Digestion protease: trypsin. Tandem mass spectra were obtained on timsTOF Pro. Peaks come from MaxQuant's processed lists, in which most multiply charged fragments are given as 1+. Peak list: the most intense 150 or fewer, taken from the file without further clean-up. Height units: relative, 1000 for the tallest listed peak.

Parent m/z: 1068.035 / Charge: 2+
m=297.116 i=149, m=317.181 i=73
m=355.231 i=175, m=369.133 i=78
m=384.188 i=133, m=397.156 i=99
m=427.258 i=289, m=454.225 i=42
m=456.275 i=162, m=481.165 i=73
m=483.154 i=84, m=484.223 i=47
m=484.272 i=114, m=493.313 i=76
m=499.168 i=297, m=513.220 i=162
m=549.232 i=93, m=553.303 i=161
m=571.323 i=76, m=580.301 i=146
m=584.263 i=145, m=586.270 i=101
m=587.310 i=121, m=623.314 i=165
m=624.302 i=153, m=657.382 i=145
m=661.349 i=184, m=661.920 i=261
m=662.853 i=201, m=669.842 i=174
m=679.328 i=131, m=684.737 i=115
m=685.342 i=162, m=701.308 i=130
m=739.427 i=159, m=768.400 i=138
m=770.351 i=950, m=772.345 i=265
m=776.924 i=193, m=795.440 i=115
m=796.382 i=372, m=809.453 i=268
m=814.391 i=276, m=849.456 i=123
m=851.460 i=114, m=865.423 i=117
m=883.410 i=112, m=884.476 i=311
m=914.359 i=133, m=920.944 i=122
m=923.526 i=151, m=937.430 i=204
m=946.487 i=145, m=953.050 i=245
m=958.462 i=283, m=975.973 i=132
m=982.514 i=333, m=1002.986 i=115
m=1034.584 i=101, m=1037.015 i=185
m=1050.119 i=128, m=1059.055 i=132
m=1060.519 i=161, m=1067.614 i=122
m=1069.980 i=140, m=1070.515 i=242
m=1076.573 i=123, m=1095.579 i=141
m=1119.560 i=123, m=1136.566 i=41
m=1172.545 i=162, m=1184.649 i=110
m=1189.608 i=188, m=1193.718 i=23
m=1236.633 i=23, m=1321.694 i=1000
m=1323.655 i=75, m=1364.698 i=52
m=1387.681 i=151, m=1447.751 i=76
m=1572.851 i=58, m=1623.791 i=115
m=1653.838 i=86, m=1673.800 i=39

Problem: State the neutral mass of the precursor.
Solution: It is 2134.055 Da, since (m/z − 1.00728) × 2 gives that value.

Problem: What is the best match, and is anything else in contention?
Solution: ALLEGESNPEIVIWAEHVE (confidence 0.99)

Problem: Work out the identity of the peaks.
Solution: 384.188: y3, 427.258: b4, 484.272: b5, 513.220: y4, 584.263: y5, 661.349: y11 2+, 770.351: y6, 796.382: b8-H2O, 814.391: b8, 865.423: y7-H2O, 975.973: y17 2+, 982.514: y8, 1095.579: y9, 1136.566: b11-NH3, 1321.694: y11